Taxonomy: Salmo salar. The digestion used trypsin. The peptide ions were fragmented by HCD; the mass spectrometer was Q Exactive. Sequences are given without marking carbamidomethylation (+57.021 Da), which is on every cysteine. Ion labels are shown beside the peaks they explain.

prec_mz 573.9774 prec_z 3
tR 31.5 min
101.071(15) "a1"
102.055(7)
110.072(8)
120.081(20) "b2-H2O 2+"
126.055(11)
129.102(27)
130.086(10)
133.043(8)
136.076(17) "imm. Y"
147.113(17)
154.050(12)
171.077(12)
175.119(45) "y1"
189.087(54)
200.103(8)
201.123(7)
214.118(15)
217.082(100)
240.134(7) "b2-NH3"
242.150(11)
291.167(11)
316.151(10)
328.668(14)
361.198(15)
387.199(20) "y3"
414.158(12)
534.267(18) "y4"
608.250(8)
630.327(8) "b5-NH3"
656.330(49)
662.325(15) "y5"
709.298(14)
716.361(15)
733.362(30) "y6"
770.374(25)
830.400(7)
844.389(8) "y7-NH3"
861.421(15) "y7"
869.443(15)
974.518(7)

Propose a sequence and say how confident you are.
QKQYVVLQAQFPDR
Conf.: 99%
Other possibilities: -